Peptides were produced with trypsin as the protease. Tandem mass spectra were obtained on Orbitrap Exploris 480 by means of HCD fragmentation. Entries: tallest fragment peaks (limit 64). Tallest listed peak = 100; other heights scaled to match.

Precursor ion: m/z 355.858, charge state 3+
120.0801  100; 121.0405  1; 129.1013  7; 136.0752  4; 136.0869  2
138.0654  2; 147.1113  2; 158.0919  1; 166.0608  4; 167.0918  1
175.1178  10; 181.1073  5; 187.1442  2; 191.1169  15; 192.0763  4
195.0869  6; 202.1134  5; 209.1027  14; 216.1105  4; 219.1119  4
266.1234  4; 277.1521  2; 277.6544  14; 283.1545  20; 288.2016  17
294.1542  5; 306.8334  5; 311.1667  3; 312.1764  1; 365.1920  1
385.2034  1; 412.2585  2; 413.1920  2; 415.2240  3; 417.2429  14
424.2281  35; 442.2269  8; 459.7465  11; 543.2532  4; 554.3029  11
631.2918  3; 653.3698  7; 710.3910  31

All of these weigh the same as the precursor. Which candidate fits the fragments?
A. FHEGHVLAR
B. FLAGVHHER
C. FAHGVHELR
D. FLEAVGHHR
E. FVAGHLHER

C, peptide FAHGVHELR. b and y ions that find a matching peak: 2 for A, 2 for B, 11 for C, 3 for D and 4 for E.

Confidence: 99%
Fragment matches:
120.0801  imm(F)
158.0919  y1-NH3
167.0918  int(HG-CO)
175.1178  y1
181.1073  int(AH-CO)
191.1169  a2
195.0869  int(HG)
209.1027  int(AH)
219.1119  b2
266.1234  int(AHG)
277.6544  y4^2
283.1545  y7^3
288.2016  y2
294.1542  int(HGV)
306.8334  y8^3
365.1920  int(AHGV)
413.1920  b4
415.2240  y7-H2O^2
417.2429  y3
424.2281  y7^2
459.7465  y8^2
554.3029  y4
653.3698  y5
710.3910  y6